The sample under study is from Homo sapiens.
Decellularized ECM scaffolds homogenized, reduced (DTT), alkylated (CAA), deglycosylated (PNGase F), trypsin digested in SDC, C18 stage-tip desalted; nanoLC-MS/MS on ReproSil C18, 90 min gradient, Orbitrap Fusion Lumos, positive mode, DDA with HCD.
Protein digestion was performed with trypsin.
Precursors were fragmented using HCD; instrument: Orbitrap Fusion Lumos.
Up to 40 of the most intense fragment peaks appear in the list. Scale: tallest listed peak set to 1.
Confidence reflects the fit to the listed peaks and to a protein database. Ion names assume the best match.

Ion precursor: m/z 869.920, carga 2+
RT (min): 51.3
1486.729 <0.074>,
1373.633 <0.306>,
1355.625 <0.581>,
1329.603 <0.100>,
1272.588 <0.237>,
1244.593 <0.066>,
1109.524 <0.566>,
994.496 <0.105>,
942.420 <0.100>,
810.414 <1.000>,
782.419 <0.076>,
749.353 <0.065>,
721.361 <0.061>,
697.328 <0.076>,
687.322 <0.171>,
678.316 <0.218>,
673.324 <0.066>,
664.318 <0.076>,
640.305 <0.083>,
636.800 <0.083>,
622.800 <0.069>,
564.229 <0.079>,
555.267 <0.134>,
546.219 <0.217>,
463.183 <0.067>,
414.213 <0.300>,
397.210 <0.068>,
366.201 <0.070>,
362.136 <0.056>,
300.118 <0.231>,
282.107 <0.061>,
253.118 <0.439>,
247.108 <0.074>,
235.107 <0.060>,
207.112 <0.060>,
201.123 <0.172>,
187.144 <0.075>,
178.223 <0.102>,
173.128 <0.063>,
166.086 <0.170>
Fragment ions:
* 166.086 = y1
* 253.118 = y2
* 366.201 = y3
* 414.213 = b3
* 640.305 = b5
* 697.328 = b6
* 810.414 = b7
* 994.496 = b9
* 1109.524 = b10
* 555.267 = b10++
* 1272.588 = b11
* 636.800 = b11++
* 1373.633 = b12
* 687.322 = b12++
* 1486.729 = b13
* 235.107 = y2-H2O
* 1355.625 = b12-H2O
* 678.316 = b12-H2O++
* 782.419 = a7
* 1244.593 = a11
* 173.128 = IS-CO internal
* 201.123 = IS internal
* 282.107 = PSD-H2O internal
* 300.118 = PSD internal
* 397.210 = PEGL internal
* 463.183 = PSDY internal
* 564.229 = PSDYT internal
Candidate: YLHPEGLPSDYTISF, probability 99%
Mods: none; Calculated mass: 1737.8250 Da; Matched intensity: 83%; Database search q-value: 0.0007; Protein: Collagen alpha-1(XIV) chain (COL14A1, Q05707); Species: Homo sapiens; Termini: one end was not made by the enzyme; Order not shown by the fragments: Y1-H3, P4-E5, P8-S9